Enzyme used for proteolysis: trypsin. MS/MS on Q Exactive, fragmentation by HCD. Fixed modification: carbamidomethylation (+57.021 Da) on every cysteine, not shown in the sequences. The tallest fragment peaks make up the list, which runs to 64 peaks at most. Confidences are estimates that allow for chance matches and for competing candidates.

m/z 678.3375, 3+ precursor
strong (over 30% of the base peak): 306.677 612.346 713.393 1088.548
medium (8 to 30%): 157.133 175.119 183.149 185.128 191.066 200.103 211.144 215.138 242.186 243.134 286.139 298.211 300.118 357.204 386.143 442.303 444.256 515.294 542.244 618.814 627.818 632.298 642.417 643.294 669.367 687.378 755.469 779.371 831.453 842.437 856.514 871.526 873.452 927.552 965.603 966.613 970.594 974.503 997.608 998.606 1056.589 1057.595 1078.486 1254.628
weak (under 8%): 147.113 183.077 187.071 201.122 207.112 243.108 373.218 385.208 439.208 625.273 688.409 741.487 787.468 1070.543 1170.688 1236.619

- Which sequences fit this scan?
  AQGEVFFPSDLETPAATPR - secure

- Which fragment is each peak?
  175.119,y1
373.218,y3
444.256,y4
515.294,y5
612.346,y6
306.677,y6^2
713.393,y7
357.204,y7^2
842.437,y8
1070.543,y10
1254.628,y12
627.818,y12^2
200.103,b2
632.298,b6
779.371,b7
1078.486,b10
1236.619,y12-H2O
618.814,y12-H2O^2
183.077,b2-NH3
286.139,internal GEV
300.118,internal PSD
542.244,internal PSDLE
643.294,internal PSDLET
Probably co-isolated: ALLEADVSLPVVK/2 at m/z 677.40, with y1 147.113, b2 185.128, b3 298.211, y4 442.303, y6 642.417, y7 741.487, y8 856.514, y9 927.552, y10 1056.589